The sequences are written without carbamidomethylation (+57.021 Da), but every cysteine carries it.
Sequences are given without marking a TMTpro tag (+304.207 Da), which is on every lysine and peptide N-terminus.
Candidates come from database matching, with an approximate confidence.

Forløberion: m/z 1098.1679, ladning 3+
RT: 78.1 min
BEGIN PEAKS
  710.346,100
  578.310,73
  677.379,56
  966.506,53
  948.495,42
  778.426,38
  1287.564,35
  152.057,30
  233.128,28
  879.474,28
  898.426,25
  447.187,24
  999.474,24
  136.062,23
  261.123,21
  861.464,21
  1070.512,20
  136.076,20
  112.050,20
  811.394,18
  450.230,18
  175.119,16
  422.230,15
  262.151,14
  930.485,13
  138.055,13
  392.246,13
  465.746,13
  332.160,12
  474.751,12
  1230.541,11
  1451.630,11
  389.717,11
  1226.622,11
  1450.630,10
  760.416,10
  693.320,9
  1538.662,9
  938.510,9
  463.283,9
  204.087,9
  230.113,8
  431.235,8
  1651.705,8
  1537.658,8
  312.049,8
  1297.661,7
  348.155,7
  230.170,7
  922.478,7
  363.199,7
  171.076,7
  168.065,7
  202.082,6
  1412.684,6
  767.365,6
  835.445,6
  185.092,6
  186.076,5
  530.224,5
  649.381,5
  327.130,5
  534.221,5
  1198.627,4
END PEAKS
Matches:
1. SADVTTSPYADTQNSYGCATSTPYSTSR, probability 99%
Modified residues: only the fixed ones; Mass error: +0.6 ppm; Intensity explained: 79%; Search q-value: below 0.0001; Protein: Hamartin (TSC1, Q92574); Organism: Homo sapiens; Measured neutral mass: 3291.482 Da
Peak identities:
BEGIN PEAKS
  710.346,100 y6
  578.310,73 b3
  677.379,56 b4
  966.506,53 b7
  948.495,42 b7-18
  778.426,38 b5
  1287.564,35 y12
  152.057,30 ?
  233.128,28 internal PY-28
  879.474,28 b6
  898.426,25 y8
  447.187,24 internal PYAD
  999.474,24 y9
  136.062,23 ?
  261.123,21 internal PY
  861.464,21 b6-18
  1070.512,20 y10
  136.076,20 imm(Y)
  112.050,20 ?
  811.394,18 y7
  450.230,18 y4
  175.119,16 y1
  422.230,15 ?
  262.151,14 y2
  930.485,13 ?
  138.055,13 ?
  392.246,13 b1
  465.746,13 ?
  332.160,12 internal PYA
  474.751,12 ?
  1230.541,11 y11
  1451.630,11 y13 iso1
  389.717,11 ?
  1226.622,11 b9
  1450.630,10 y13
  760.416,10 b5-18
  693.320,9 y6-17
  1538.662,9 y14 iso1
  938.510,9 a7
  463.283,9 b2
  204.087,9 ?
  230.113,8 internal TQ
  431.235,8 ?
  1651.705,8 y15
  1537.658,8 y14
  312.049,8 ?
  1297.661,7 b10
  348.155,7 internal SPY
  230.170,7 ?
  922.478,7 ?
  363.199,7 y3
  171.076,7 ?
  168.065,7 ?
  202.082,6 internal NS
  1412.684,6 b11
  767.365,6 ?
  835.445,6 ?
  185.092,6 internal SP
  186.076,5 ?
  530.224,5 ?
  649.381,5 a4
  327.130,5 ?
  534.221,5 ?
  1198.627,4 a9
END PEAKS

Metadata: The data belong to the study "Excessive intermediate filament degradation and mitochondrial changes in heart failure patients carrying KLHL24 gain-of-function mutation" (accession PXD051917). Species: Homo sapiens. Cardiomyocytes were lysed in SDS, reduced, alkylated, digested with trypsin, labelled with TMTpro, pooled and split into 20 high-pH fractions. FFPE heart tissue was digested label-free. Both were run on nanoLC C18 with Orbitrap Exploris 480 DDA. Proteins were proteolysed with trypsin. Fragmentation by HCD; spectra measured on Orbitrap Exploris 480.